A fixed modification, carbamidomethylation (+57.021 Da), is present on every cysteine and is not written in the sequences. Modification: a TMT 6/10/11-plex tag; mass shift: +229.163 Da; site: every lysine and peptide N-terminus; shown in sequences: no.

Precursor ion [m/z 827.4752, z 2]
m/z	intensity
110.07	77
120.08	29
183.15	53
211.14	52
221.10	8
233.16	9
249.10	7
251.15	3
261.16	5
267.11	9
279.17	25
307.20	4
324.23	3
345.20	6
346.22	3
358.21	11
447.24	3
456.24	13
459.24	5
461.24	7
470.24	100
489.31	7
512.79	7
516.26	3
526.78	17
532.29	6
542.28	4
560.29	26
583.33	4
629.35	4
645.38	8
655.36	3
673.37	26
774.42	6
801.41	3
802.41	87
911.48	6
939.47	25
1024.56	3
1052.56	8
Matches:
1. DNTIEHLLPLFL (0.99)
Chemical formula: C75[13C]4H125N16[15N]O21
Monoisotopic mass: 1652.9340 Da
Intensity explained: 92%
Backbone bonds with an ion: 9 of 11
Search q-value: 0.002
Specificity: one end was not made by the enzyme
Order not shown by the fragments: P9-L10, F11-L12
Assignments: 110.07 [H immonium], 120.08 [F immonium], 183.15 [int(LP-CO)], 211.14 [int(LP)], 249.10 [int(EH-H2O)], 251.15 [int(HL)], 261.16 [y2-H2O], 267.11 [int(EH)], 279.17 [y2], 324.23 [int(LLP)], 345.20 [b1], 358.21 [int(PLF)], 459.24 [b2], 461.24 [b6-H2O²⁺], 470.24 [b6²⁺], 489.31 [y4], 526.78 [b7²⁺], 532.29 [a3], 542.28 [b3-H2O], 560.29 [b3], 583.33 [b8²⁺], 645.38 [a4], 655.36 [b4-H2O], 673.37 [b4], 774.42 [a5], 802.41 [b5], 911.48 [a6], 939.47 [b6], 1024.56 [a7], 1052.56 [b7]

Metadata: Sample source (organism): Mus musculus. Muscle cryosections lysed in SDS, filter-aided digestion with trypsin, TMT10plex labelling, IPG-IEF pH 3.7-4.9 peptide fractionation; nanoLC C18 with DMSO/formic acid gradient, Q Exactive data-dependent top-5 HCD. Protease: trypsin. Instrument = Q Exactive; fragmentation = HCD.